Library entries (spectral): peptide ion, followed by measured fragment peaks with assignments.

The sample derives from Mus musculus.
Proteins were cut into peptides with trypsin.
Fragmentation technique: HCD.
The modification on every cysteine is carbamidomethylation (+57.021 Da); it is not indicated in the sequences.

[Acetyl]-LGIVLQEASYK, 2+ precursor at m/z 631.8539
- 101.071 = 11 "imm. Q"
- 102.055 = 11 "imm. E"
- 110.072 = 10
- 112.112 = 5
- 120.081 = 43
- 123.117 = 6
- 128.107 = 25 "a1"
- 129.102 = 90 "y1-H2O"
- 130.065 = 9
- 130.086 = 14 "y1-NH3"
- 136.076 = 28 "imm. Y"
- 141.102 = 7
- 143.118 = 9
- 147.113 = 28 "y1"
- 155.118 = 17
- 157.134 = 7
- 159.091 = 9
- 169.097 = 7
- 169.133 = 16
- 171.113 = 8
- 173.129 = 13
- 175.120 = 22
- 183.113 = 8
- 183.149 = 7
- 185.129 = 24 "a2"
- 185.165 = 13
- 195.113 = 22 "b2-H2O"
- 197.129 = 16
- 197.165 = 7
- 199.144 = 56
- 199.178 = 6
- 201.123 = 12
- 202.107 = 6
- 213.086 = 6
- 213.124 = 100 "b2"
- 213.160 = 8
- 215.139 = 6
- 216.098 = 8
- 216.160 = 12
- 227.139 = 24
- 229.121 = 12
- 239.174 = 6
- 242.151 = 6
- 242.186 = 10
- 243.135 = 7
- 244.166 = 8
- 257.113 = 8
- 258.144 = 8
- 275.173 = 6
- 283.145 = 21
- 298.214 = 23 "a3"
- 302.828 = 14
- 308.196 = 10 "b3-H2O"
- 310.173 = 6 "y2"
- 326.170 = 9
- 326.208 = 43 "b3"
- 329.146 = 6 "internal-QEA"
- 397.208 = 16 "y3"
- 413.201 = 7
- 416.298 = 6
- 425.278 = 14 "b4"
- 468.250 = 11 "y4"
- 526.269 = 8
- 545.336 = 7
- 545.749 = 10
- 597.288 = 17 "y5"
- 601.328 = 9
- 602.334 = 12
- 614.331 = 6
- 654.366 = 10
- 659.369 = 6
- 673.325 = 15
- 674.385 = 20
- 690.353 = 6
- 708.320 = 10 "y6-NH3"
- 725.345 = 24 "y6"
- 728.920 = 8
- 731.369 = 8
- 737.426 = 7
- 767.441 = 7
- 786.416 = 17
- 787.469 = 30
- 788.456 = 7
- 801.373 = 6
- 826.983 = 19
- 833.450 = 7
- 838.430 = 52 "y7"
- 866.474 = 7
- 886.538 = 22
- 887.490 = 10
- 888.466 = 15
- 895.533 = 12
- 937.500 = 37 "y8"
- 995.512 = 6
- 999.626 = 12
- 1034.531 = 17
- 1035.538 = 39
- 1050.575 = 8 "y9"
- 1107.598 = 6 "y10"
- 1127.665 = 8
P(correct): 85%

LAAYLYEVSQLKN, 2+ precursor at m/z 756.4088
- 110.072 = 31
- 120.081 = 35
- 129.103 = 77
- 130.065 = 19
- 130.087 = 14
- 136.076 = 71 "imm. Y"
- 147.113 = 26
- 157.134 = 44 "a2"
- 159.077 = 9
- 159.092 = 21
- 171.114 = 7
- 175.120 = 17
- 185.129 = 100 "b2"
- 185.166 = 7
- 187.072 = 18
- 187.108 = 9
- 192.077 = 20
- 197.129 = 7
- 199.108 = 8
- 199.181 = 8
- 201.124 = 15
- 207.113 = 17
- 207.126 = 8
- 209.105 = 11
- 211.144 = 12
- 216.097 = 13
- 227.103 = 8
- 227.176 = 9
- 234.146 = 9
- 235.117 = 19
- 242.187 = 19
- 244.131 = 7 "y2-NH3"
- 249.160 = 25
- 253.094 = 7
- 256.166 = 85 "b3"
- 258.146 = 10
- 261.156 = 40 "y2"
- 275.172 = 8
- 277.155 = 23
- 286.141 = 18
- 293.113 = 11
- 303.172 = 8
- 306.146 = 28 "internal-AAY"
- 315.169 = 11 "internal-VSQ"
- 329.183 = 13 "internal-SQL"
- 343.161 = 9
- 348.192 = 25 "internal-AYL"
- 350.147 = 26
- 374.203 = 7
- 374.242 = 11 "y3"
- 391.234 = 39 "a4"
- 392.183 = 8 "internal-YEV"
- 406.197 = 9 "internal-LYE"
- 407.166 = 11
- 419.229 = 39 "b4"
- 428.251 = 7 "internal-VSQL"
- 435.212 = 8
- 438.172 = 10
- 464.189 = 61
- 478.239 = 7
- 487.293 = 10
- 502.299 = 10 "y4"
- 504.317 = 10 "a5"
- 506.240 = 7
- 523.264 = 15
- 531.272 = 11
- 532.313 = 8 "b5"
- 549.279 = 46
- 551.257 = 35
- 557.290 = 7
- 572.300 = 9 "y5-NH3"
- 577.273 = 67
- 589.335 = 33 "y5"
- 669.303 = 8
- 686.328 = 21
- 688.402 = 22 "y6"
- 696.311 = 8
- 711.278 = 8
- 712.346 = 14
- 714.320 = 44
- 720.369 = 12
- 725.276 = 11
- 725.788 = 10
- 726.277 = 17
- 734.285 = 29
- 739.353 = 12
- 740.337 = 28
- 748.383 = 8
- 810.411 = 7
- 817.442 = 29 "y7"
- 877.420 = 7
- 880.927 = 9
- 910.429 = 7
- 954.466 = 7
- 963.478 = 10 "y8-NH3"
- 980.507 = 63 "y8"
- 1066.499 = 7
- 1093.590 = 35 "y9"
- 1256.656 = 14 "y10"
- 1327.680 = 14 "y11"
P(correct): 99%